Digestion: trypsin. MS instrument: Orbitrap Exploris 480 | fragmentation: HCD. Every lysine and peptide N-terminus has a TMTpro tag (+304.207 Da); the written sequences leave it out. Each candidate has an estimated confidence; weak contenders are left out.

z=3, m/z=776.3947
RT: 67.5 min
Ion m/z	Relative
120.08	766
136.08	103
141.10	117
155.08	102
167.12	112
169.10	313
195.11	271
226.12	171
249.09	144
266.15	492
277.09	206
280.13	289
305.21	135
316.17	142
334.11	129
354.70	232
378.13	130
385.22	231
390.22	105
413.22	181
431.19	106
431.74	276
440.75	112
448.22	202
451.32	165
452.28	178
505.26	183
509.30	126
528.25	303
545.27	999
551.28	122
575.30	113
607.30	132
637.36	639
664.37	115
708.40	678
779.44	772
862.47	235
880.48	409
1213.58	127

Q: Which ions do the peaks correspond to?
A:
y2 +FN 280.13
y4 +PA 448.22
y5 +P 545.27
b1 +F 452.28
b2 +G 509.30
b3 +Q 637.36
b4 +A 708.40
b5 +A 779.44
b6 +T 880.48
b9 +M[Oxidation]EG 1213.58
y4-NH3 431.19
y5-NH3 528.25
b6-H2O 862.47
internal-PA-CO 141.10
internal-PP-CO 167.12
internal-PA 169.10
internal-PP 195.11
internal-TM[Oxidation] 249.09
internal-PPA 266.15
internal-M[Oxidation]E 277.09
internal-PAF 316.17
internal-M[Oxidation]EG 334.11
internal-TM[Oxidation]E 378.13
internal-PPAF 413.22
imm F 120.08
cleaved tag 305.21

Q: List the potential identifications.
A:
* FGQAATM[Oxidation]EGIGAIGGTPPAFN (confidence 99%)

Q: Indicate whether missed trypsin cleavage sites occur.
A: Zero.

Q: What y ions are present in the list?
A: y2, y4 and y5.

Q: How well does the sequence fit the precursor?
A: We calculate m/z 776.3936, so the error is +1.5 ppm.

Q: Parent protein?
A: Non-POU domain-containing octamer-binding protein (NONO, Q15233), residues 435 to 455.